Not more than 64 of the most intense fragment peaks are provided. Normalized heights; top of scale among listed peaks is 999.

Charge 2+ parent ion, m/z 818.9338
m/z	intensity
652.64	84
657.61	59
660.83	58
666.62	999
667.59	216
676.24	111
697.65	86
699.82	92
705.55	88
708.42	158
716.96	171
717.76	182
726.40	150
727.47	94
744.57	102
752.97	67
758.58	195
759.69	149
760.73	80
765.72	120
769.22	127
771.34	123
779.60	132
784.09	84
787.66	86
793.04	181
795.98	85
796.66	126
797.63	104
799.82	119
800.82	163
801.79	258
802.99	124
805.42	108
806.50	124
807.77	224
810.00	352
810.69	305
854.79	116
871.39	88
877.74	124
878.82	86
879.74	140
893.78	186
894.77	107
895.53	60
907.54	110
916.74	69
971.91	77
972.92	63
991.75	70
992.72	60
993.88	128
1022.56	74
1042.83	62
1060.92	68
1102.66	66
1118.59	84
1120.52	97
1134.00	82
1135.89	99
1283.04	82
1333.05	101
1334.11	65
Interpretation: GFTPELVQVYNELK (90%)
Modified residues: none | Intensity explained: 26% | Cleavages seen: 3 of 13 | Precursor neutral mass: 1635.853 Da | Order taken from the database: G1-V7, Y10-K14
Fragment matches: {"y5": 666.62, "y6": 765.72, "y7": 893.78, "b7": 744.57, "b9": 971.91, "y11-18(2+)": 657.61, "prec-18(2+)": 810.00, "y5 isotope": 667.59, "y7 isotope": 894.77}

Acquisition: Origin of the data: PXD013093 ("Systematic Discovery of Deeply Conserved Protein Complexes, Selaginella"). The sample material stems from Selaginella moellendorffii. Recorded for this sample: run type: fraction series; material: green tissue; extract: native protein extract, size exclusion chromatography; fraction: SEC fraction 03. Proteins were proteolysed with trypsin. Spectra were acquired on Orbitrap Fusion Lumos. Fragment masses are of low resolution, good to about 0.5 m/z.